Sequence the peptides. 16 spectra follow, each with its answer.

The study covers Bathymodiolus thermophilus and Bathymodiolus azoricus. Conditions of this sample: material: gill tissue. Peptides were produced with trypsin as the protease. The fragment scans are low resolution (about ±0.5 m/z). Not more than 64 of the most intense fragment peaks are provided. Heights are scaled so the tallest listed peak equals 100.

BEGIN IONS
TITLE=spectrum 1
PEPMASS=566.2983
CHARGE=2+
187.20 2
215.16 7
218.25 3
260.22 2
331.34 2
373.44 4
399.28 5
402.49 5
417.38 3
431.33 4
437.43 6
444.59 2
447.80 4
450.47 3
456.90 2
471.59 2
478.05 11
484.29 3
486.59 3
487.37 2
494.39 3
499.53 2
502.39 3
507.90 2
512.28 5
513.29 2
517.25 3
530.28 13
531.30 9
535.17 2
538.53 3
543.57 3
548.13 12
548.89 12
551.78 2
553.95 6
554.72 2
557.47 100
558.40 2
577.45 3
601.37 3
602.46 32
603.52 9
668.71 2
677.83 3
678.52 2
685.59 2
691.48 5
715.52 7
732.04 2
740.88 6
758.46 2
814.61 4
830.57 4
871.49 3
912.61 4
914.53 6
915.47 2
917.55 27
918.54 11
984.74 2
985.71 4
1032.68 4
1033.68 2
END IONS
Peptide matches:
1. VDSDIAEAIAK (99%)
Error: +0.1 ppm; Measured neutral mass: 1130.582 Da
Matched peaks:
218.25,y2
331.34,y3
402.49,y4
602.46,y6
715.52,y7
830.57,y8
917.55,y9
1032.68,y10
215.16,b2
417.38,b4
530.28,b5
601.37,b6
914.53,b9
399.28,b4-H2O
512.28,b5-H2O
187.20,a2
557.47,precursor-H2O^2
603.52,y6 13C
915.47,b9 13C
918.54,y9 13C
1033.68,y10 13C

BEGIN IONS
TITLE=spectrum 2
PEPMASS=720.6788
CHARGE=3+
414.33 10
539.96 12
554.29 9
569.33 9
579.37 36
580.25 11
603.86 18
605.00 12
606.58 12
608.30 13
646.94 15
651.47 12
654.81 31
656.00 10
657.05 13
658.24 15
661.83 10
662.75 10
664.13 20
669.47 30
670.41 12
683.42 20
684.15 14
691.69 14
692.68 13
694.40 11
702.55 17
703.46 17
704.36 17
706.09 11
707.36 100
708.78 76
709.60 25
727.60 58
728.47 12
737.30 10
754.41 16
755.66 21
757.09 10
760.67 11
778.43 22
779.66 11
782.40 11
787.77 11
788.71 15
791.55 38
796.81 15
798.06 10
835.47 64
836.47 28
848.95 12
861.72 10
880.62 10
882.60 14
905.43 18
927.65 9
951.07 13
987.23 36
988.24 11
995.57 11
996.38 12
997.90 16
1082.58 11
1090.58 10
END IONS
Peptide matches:
1. VAYSFWNTLSGVGAGADTTDK (90%)
Error: -1.2 ppm; Measured neutral mass: 2159.015 Da
Matched peaks:
579.37,y5
707.36,y7
778.43,y8
835.47,y9
539.96,y12^2
646.94,y14^2
995.57,y19^2
754.41,b6
1082.58,b9
727.60,b14^2
791.55,b16^2
848.95,b17^2
580.25,y5 13C
836.47,y9 13C

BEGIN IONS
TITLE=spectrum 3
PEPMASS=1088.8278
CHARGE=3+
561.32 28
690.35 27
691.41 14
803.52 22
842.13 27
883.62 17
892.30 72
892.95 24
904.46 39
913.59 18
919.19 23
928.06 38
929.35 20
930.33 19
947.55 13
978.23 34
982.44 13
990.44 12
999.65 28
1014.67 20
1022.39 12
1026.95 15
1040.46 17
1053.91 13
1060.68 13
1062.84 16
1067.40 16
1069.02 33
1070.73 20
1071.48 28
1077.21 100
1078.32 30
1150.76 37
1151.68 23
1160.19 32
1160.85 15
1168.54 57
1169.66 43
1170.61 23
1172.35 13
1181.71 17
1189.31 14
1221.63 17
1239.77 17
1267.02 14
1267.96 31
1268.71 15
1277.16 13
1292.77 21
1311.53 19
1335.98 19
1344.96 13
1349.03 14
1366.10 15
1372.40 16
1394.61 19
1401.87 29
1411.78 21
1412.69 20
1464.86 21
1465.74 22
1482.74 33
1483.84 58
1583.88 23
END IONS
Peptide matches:
1. TNTEASETIYEATATDNNAVTYTLEDGNQK (99%)
Error: +0.8 ppm; Measured neutral mass: 3263.462 Da
Matched peaks:
561.32,y5
690.35,y6
803.52,y7
904.46,y8
1168.54,y10
892.30,y16^2
978.23,y18^2
947.55,b9
1411.78,b13
1482.74,b14
1583.88,b15
999.65,b19^2
1150.76,y21-H2O^2
1221.63,b11-H2O
1394.61,b13-NH3
990.44,b19-H2O^2
1465.74,y27-H2O^2 or b14-NH3
691.41,y6 13C
1169.66,y10 13C
1412.69,b13 13C

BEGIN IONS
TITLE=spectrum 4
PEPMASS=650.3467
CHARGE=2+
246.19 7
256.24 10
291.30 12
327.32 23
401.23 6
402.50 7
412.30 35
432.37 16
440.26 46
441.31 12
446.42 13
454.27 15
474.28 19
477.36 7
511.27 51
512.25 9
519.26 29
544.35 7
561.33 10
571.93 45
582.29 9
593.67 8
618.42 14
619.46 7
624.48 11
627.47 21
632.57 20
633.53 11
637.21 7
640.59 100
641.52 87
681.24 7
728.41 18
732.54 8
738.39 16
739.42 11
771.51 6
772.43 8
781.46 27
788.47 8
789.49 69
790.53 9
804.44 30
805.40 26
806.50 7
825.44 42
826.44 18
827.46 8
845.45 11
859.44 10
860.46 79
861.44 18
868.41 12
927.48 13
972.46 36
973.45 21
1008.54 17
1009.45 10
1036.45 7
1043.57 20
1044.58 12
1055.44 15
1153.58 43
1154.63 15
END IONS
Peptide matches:
1. [Gln->pyro-Glu]-QTNIAGNVSSVVK (99%)
Error: -3.2 ppm; Measured neutral mass: 1298.679 Da
Matched peaks:
246.19,y2
432.37,y4
519.26,y5
618.42,y6
732.54,y7
789.49,y8
860.46,y9
544.35,y11^2
440.26,b4
511.27,b5
781.46,b8
868.41,b9
1153.58,b12
771.51,y8-H2O
772.43,y8-NH3
1036.45,b11-H2O
927.48,a10
327.32,y3-H2O or b3
441.31,b4 13C
512.25,b5 13C
619.46,y6 13C
790.53,y8 13C
861.44,y9 13C
1154.63,b12 13C

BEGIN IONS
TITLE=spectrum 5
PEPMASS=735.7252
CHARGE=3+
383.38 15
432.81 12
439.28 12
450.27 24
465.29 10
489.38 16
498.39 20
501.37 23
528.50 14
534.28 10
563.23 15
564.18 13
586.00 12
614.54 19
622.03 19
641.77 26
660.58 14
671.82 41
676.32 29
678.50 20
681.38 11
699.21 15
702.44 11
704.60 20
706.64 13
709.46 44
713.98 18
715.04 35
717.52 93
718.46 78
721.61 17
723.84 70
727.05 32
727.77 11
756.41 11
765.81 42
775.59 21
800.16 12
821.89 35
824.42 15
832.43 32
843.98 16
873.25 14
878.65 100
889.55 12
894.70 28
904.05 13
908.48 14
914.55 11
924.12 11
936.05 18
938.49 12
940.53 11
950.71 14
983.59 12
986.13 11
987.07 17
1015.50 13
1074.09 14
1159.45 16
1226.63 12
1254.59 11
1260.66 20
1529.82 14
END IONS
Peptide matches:
1. ATNLTGNSTATIDIGVILDTSK (90%)
Error: +0.1 ppm; Measured neutral mass: 2204.154 Da
Matched peaks:
450.27,y4
563.23,y5
676.32,y6
775.59,y7
832.43,y8
723.84,y14^2
824.42,y16^2
501.37,b5
1260.66,b13
1529.82,b16
765.81,b16^2
821.89,b17^2
878.65,b18^2
936.05,b19^2
715.04,y14-H2O^2
894.70,y18-H2O^2
914.55,b10-NH3
622.03,b13-H2O^2
678.50,b14-H2O^2
756.41,b16-H2O^2

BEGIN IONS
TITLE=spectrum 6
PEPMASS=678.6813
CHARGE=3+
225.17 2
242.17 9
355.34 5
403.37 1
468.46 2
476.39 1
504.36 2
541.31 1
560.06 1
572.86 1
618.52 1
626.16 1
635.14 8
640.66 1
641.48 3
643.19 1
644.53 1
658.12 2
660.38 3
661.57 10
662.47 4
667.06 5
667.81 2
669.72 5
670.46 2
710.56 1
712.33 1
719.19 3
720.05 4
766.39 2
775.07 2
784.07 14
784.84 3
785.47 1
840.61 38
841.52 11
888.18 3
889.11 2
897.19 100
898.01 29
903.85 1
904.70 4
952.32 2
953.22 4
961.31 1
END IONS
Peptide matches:
1. IQILEDGFHSQYVTLDR (99%)
Error: +0.1 ppm; Measured neutral mass: 2033.022 Da
Matched peaks:
504.36,y4
766.39,y6
661.57,y11^2
784.07,y13^2
840.61,y14^2
897.19,y15^2
242.17,b2
355.34,b3
775.07,y13-H2O^2
888.18,y15-H2O^2

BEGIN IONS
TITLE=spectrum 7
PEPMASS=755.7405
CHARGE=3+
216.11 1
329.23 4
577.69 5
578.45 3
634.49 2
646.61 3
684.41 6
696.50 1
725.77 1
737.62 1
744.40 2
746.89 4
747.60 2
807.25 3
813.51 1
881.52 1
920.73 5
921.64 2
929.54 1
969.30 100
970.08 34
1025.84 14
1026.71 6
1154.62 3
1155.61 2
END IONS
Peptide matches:
1. TNIPNIYAIGDIVGQPMLAHK (90%)
Error: +0.4 ppm; Measured neutral mass: 2264.200 Da
Matched peaks:
881.52,y8
807.25,y15^2
920.73,y17^2
969.30,y18^2
646.61,y18^3
1025.84,y19^2
216.11,b2
329.23,b3
1154.62,b11-H2O
577.69,b11-H2O^2

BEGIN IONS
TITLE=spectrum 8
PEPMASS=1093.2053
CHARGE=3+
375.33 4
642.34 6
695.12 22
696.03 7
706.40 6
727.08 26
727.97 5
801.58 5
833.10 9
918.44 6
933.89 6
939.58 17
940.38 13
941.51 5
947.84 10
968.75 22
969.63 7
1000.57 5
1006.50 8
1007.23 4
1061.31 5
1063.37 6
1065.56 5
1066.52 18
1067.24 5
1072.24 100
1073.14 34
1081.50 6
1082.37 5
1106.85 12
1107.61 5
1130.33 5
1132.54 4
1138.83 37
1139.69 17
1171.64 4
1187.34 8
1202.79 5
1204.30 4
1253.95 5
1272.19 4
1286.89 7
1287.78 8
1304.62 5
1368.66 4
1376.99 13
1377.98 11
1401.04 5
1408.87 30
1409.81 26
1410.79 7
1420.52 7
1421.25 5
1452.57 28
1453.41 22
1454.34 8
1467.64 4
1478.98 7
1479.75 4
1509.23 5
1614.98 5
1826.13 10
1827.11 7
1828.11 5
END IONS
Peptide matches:
1. NFLSPITTKPWGSAIPDFRNEAEPSAEM[Oxidation]R (90%)
Error: +2.0 ppm; Measured neutral mass: 3276.594 Da
Matched peaks:
706.40,y6
1452.57,y12
833.10,y14^2
1138.83,y20^2
1202.79,y21^2
1408.87,y25^2
939.58,y25^3
1006.50,y27^3
375.33,b3
1826.13,b17
1286.89,b23^2
1478.98,b27^2
1132.54,y10-NH3
727.08,y12^2 or y19^3
968.75,y17^2 or y26^3
1453.41,y12 13C
1827.11,b17 13C

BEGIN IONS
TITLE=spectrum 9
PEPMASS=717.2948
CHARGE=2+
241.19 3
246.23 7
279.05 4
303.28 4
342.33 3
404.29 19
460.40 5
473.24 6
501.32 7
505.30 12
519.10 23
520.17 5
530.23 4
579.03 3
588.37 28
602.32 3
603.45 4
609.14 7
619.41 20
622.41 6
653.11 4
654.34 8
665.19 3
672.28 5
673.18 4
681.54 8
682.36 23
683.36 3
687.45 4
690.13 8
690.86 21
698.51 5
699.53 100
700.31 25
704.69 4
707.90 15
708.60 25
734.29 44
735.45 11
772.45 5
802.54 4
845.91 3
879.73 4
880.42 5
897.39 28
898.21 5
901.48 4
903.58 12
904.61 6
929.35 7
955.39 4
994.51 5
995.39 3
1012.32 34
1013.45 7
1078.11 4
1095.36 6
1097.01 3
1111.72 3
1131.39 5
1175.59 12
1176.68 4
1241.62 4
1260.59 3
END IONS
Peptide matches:
1. EEYDYDNTTQR (99%)
Error: +0.5 ppm; Measured neutral mass: 1432.575 Da
Matched peaks:
303.28,y2
404.29,y3
505.30,y4
619.41,y5
734.29,y6
897.39,y7
1012.32,y8
1175.59,y9
588.37,y9^2
700.31,b5
929.35,b7
1131.39,b9
602.32,y5-NH3
880.42,y7-NH3
994.51,y8-H2O
241.19,b2-H2O
519.10,b4-H2O
682.36,b5-H2O
1241.62,b10-H2O
672.28,a5
708.60,precursor-H2O^2
683.36,b5-H2O 13C
735.45,y6 13C
898.21,y7 13C
1176.68,y9 13C

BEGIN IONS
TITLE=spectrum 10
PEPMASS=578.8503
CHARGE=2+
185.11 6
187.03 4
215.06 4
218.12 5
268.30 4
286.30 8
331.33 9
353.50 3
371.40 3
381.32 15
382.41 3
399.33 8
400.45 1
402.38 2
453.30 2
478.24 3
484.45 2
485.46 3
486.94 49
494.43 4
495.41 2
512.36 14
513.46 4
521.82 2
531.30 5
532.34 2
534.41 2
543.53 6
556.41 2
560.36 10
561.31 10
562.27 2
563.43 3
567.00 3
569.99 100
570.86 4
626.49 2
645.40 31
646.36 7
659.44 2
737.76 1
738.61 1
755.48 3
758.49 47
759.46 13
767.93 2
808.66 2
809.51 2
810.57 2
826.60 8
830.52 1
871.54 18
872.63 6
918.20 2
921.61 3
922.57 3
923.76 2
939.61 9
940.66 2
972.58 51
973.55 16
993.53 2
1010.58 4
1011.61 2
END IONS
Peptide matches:
1. AITIINEAIAK (99%)
Error: -0.2 ppm; Measured neutral mass: 1155.686 Da
Matched peaks:
218.12,y2
331.33,y3
402.38,y4
531.30,y5
645.40,y6
758.49,y7
871.54,y8
972.58,y9
486.94,y9^2
543.53,y10^2
185.11,b2
286.30,b3
399.33,b4
512.36,b5
755.48,b7
826.60,b8
939.61,b9
1010.58,b10
268.30,b3-H2O
381.32,b4-H2O
494.43,b5-H2O
809.51,b8-NH3
921.61,b9-H2O
922.57,b9-NH3
371.40,a4
484.45,a5
569.99,precursor-H2O^2
382.41,b4-H2O 13C
400.45,b4 13C
532.34,y5 13C
646.36,y6 13C
759.46,y7 13C
810.57,b8-NH3 13C
872.63,y8 13C
923.76,b9-NH3 13C
940.66,b9 13C
973.55,y9 13C
1011.61,b10 13C

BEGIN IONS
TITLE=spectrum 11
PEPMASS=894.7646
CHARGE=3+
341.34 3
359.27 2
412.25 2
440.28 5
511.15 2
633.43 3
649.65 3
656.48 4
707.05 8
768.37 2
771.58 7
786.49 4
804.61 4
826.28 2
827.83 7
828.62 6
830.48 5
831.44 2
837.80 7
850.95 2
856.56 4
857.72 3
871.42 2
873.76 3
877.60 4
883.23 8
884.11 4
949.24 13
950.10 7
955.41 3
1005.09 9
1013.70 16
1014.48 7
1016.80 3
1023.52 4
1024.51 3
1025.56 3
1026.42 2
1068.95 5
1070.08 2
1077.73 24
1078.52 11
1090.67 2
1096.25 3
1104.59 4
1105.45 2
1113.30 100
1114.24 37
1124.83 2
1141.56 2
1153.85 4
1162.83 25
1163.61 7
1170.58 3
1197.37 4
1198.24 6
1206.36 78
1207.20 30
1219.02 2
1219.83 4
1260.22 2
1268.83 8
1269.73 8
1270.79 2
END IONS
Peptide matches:
1. DGVSVAQEIELENKFENM[Oxidation]GAQMVK (98%)
Error: +1.6 ppm; Measured neutral mass: 2681.272 Da
Matched peaks:
633.43,y6
1023.52,y9
1170.58,y10
707.05,y12^2
771.58,y13^2
949.24,y16^2
1013.70,y17^2
1077.73,y18^2
1113.30,y19^2
1162.83,y20^2
1206.36,y21^2
786.49,b8
1141.56,b11
830.48,b15^2
1025.56,b18^2
1219.02,b22^2
1268.83,b23^2
440.28,b5-H2O
768.37,b8-H2O
1024.51,y9 13C

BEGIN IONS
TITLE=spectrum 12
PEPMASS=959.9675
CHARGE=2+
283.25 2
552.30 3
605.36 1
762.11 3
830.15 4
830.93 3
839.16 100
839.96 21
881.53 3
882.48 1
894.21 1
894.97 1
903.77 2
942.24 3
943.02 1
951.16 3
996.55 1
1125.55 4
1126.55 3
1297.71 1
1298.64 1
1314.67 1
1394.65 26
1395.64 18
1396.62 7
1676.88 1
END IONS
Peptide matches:
1. IEPGKPGDEDLYELSEK (99%)
Error: -0.2 ppm; Measured neutral mass: 1917.920 Da
Matched peaks:
881.53,y7
996.55,y8
1125.55,y9
1394.65,y12
762.11,y13^2
1676.88,y15
839.16,y15^2
1314.67,b12
830.15,y15-H2O^2
951.16,precursor-H2O^2
882.48,y7 13C
1126.55,y9 13C
1395.64,y12 13C

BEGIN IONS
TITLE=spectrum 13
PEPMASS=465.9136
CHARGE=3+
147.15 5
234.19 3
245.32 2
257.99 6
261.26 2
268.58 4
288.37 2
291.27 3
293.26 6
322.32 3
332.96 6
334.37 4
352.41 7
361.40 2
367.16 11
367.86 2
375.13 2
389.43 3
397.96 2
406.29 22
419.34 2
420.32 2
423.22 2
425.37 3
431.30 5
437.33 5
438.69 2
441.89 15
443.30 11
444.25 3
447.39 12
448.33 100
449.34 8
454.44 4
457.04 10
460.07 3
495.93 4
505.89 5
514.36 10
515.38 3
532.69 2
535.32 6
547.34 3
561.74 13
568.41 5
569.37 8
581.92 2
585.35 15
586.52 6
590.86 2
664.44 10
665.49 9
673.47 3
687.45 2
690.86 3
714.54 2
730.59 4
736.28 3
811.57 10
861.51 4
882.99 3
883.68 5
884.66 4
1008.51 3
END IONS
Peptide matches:
1. QSNIAAFEFIQK (99%)
Error: -0.3 ppm; Measured neutral mass: 1394.719 Da
Matched peaks:
147.15,y1
535.32,y4
664.44,y5
811.57,y6
406.29,y6^2
441.89,y7^2
590.86,y10^2
443.30,b4
514.36,b5
585.35,b6
293.26,b6^2
367.16,b7^2
861.51,b8
431.30,b8^2
1008.51,b9
561.74,b10^2
444.25,b4 13C
515.38,b5 13C
586.52,b6 13C

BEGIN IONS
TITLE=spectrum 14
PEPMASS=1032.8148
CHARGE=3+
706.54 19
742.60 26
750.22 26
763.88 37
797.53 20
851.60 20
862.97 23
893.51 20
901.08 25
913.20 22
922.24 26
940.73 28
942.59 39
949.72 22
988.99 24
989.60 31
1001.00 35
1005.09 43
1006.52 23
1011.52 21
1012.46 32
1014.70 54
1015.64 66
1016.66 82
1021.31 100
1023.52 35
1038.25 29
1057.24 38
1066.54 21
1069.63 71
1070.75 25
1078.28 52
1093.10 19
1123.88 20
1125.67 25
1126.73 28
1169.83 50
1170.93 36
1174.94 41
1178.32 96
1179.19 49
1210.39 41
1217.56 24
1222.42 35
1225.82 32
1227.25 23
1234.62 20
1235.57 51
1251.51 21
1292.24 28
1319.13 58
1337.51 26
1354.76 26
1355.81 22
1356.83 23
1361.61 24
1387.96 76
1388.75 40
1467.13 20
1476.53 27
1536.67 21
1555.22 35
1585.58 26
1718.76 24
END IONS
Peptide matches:
1. LGSTGNVLSIQNATWEADDTGDTGTESAGTK (90%)
Error: +1.9 ppm; Measured neutral mass: 3095.423 Da
Matched peaks:
750.22,y8
851.60,y9
1023.52,y11
1354.76,y14
1078.28,y21^2
1178.32,y23^2
1234.62,y24^2
742.60,b8
942.59,b10
1356.83,b14
1123.88,b22^2
1006.52,y11-NH3
1337.51,y14-NH3
1125.67,y22-H2O^2
1057.24,b21-H2O^2
1355.81,y14 13C

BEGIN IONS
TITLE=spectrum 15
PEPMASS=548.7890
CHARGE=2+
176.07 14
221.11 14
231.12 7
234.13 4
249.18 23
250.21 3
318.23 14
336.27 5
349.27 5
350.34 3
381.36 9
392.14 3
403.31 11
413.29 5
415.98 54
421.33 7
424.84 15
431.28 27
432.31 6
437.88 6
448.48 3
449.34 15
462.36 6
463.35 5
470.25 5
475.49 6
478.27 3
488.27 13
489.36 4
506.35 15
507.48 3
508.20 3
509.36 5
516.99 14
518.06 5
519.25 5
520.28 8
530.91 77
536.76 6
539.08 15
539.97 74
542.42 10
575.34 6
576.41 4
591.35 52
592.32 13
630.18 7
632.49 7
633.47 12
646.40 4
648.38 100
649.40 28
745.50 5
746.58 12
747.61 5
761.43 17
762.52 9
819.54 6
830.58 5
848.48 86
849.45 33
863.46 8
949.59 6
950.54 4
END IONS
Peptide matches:
1. FTSLGPLM[Oxidation]SK (99%)
Error: +0.0 ppm; Measured neutral mass: 1095.563 Da
Matched peaks:
234.13,y2
591.35,y5
648.38,y6
761.43,y7
848.48,y8
424.84,y8^2
949.59,y9
249.18,b2
336.27,b3
449.34,b4
506.35,b5
863.46,b8
950.54,b9
415.98,y8-H2O^2
231.12,b2-H2O
318.23,b3-H2O
431.28,b4-H2O
488.27,b5-H2O
221.11,a2
421.33,a4
478.27,a5
575.34,a6
381.36,y7^2 or y3
539.97,precursor-H2O^2
432.31,b4-H2O 13C
489.36,b5-H2O 13C
507.48,b5 13C
592.32,y5 13C
649.40,y6 13C
762.52,y7 13C
849.45,y8 13C

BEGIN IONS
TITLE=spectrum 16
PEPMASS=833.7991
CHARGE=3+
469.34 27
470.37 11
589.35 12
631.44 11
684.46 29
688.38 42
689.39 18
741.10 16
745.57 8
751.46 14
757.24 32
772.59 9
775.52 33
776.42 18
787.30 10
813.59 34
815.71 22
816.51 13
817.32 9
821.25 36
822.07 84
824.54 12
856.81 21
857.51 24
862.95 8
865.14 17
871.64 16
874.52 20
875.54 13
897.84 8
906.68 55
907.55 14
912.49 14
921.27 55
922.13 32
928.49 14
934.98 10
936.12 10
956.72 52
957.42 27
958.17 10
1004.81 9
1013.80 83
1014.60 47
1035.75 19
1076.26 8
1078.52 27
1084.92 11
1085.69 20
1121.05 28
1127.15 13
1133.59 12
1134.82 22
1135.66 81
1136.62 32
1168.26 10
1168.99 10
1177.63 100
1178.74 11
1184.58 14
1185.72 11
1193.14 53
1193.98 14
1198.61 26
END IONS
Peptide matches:
1. KYIIAPNGLQVGEEIVSGNSVAIK (99%)
Error: +0.4 ppm; Measured neutral mass: 2498.375 Da
Matched peaks:
631.44,y6
688.38,y7
775.52,y8
874.52,y9
822.07,y16^2
589.35,b5
857.51,b8
757.24,b14^2
813.59,b15^2
862.95,b16^2
906.68,b17^2
934.98,b18^2
1035.75,b20^2
1177.63,b23^2
689.39,y7 13C
776.42,y8 13C
875.54,y9 13C